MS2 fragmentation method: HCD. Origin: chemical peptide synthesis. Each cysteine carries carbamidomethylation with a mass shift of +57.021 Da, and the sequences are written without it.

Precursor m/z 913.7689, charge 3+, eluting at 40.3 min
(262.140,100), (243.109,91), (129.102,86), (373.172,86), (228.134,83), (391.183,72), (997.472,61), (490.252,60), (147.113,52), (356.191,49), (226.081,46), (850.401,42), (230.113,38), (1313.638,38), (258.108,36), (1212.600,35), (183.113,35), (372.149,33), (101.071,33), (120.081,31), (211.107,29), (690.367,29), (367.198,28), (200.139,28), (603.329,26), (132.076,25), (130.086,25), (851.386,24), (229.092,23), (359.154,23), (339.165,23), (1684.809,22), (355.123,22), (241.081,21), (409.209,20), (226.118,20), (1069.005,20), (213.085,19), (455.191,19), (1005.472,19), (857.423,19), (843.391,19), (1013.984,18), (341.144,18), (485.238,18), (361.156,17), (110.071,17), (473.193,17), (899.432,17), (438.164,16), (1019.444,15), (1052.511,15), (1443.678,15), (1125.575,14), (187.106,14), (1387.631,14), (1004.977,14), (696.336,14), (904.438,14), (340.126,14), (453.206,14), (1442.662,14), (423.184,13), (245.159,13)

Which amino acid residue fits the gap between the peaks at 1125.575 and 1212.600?
Measured gap 87.025 versus residue mass 87.032: a match to serine (S).

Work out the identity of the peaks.
* 262.140 = y2
* 243.109 = int NQ
* 129.102 = y1-H2O
* 373.172 = y3-H2O
* 228.134 = b2
* 391.183 = y3
* 997.472 = y8
* 490.252 = y4
* 147.113 = y1
* 356.191 = b3
* 850.401 = y7
* 230.113 = int TQ
* 1313.638 = y11
* 258.108 = int QE
* 1212.600 = y10
* 372.149 = int NQE
* 101.071 = imm(Q)
* 120.081 = imm(F)
* 211.107 = b2-NH3
* 690.367 = y6
* 200.139 = a2
* 603.329 = y5
* 130.086 = y1-NH3
* 229.092 = int NN
* 359.154 = int QET
* 339.165 = b3-NH3
* 1684.809 = y14
* 1069.005 = b18++
* 1005.472 = y17-NH3++ M+1
* 341.144 = int QET-H2O
* 485.238 = b4
* 361.156 = int CSL
* 899.432 = y15++
* 1125.575 = y9
* 1004.977 = y17-NH3++
* 696.336 = b6-H2O
* 1442.662 = y12

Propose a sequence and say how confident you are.
INQETQNNLNQETSKFCSLVEDK [99%]